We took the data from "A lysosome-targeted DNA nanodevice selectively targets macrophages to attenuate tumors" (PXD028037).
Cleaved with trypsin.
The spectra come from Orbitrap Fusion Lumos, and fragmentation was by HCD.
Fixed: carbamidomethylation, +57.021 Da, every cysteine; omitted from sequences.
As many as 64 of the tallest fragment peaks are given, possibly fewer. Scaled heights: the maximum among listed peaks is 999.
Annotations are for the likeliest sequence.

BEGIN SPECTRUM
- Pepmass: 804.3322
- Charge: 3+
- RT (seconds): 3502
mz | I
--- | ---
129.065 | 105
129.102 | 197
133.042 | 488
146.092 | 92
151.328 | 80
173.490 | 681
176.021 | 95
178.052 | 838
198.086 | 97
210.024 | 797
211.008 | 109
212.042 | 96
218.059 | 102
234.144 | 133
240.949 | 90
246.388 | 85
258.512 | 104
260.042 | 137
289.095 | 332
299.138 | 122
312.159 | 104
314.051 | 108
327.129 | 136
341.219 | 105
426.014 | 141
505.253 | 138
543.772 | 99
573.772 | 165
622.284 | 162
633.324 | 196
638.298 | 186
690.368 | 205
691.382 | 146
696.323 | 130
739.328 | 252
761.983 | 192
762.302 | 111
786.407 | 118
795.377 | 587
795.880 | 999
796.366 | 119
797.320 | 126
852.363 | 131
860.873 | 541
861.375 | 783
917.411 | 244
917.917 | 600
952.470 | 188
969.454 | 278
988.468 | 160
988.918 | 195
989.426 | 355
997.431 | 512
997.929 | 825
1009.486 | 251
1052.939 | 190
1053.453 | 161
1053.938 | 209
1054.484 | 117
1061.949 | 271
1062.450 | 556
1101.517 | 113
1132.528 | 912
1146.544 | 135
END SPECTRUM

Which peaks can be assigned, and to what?
690.368 is y5, 952.470 is y7, 1009.486 is y8, 505.253 is y8 2+, 1146.544 is y9, 573.772 is y9 2+, 638.298 is y10 2+, 739.328 is y12 2+, 860.873 is y14 2+, 917.411 is y15 2+, 997.431 is y16 2+, 1061.949 is y17 2+, 129.065 is b2, 289.095 is b3, 129.102 is y1-H2O, 852.363 is y14-NH3 2+, 988.918 is y16-NH3 2+, 1052.939 is y17-H2O 2+, 133.042 is imm(C(cam)), 861.375 is y14 2+ isotope, 989.426 is y16-NH3 2+ isotope, 997.929 is y16 2+ isotope, 1062.450 is y17 2+ isotope

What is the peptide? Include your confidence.
AGCECLNESDEHGFDNCLRK, secure